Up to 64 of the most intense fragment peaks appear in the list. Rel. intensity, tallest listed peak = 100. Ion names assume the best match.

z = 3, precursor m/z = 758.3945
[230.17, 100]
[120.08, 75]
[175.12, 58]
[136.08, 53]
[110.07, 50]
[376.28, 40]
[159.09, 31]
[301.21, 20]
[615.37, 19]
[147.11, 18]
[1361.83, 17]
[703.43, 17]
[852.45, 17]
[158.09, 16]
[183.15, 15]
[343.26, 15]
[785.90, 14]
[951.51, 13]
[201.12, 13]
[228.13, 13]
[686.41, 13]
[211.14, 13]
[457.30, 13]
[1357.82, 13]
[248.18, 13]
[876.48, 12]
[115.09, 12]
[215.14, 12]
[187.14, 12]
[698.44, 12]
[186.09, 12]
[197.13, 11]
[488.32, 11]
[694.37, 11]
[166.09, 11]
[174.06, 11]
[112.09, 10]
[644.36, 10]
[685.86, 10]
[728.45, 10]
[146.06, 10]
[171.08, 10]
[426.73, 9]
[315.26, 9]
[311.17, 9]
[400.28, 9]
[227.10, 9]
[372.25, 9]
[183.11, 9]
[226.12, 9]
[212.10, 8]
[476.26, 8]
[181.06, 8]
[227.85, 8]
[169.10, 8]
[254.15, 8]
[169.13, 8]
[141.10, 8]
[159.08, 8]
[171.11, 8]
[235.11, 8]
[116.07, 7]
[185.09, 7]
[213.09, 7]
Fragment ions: 166.09 = y1+ +F, 343.26 = b1+ +(+229.16)-L, 852.45 = b5+, 426.73 = b5++, 951.51 = b6+ +V, 476.26 = b6++, 685.86 = b10++, 785.90 = b12++ +AE, 315.26 = a1+, 110.07 = imm. H, 120.08 = imm. F, 230.17 = whole tag
Peptide: (+229.16)-LHEQDVPAHNAEVPLLDF 0.90
Precursor mass error: -3.3 ppm
Protein match: 205 kDa microtubule-associated protein (Map205, P23226)
Taxon: Drosophila melanogaster

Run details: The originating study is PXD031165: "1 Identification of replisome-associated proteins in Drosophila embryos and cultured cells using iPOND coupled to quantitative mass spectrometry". The sample analysed here came from Drosophila melanogaster. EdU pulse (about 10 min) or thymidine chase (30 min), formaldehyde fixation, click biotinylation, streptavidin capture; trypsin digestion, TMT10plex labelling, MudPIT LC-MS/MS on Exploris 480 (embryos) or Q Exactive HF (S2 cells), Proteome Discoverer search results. Sample details: extract: iPOND streptavidin pull-down of EdU-labelled nascent chromatin; multiplexed conditions: EdU pulse and thymidine chase replicates. Protein cleavage by trypsin. Acquired with HCD fragmentation.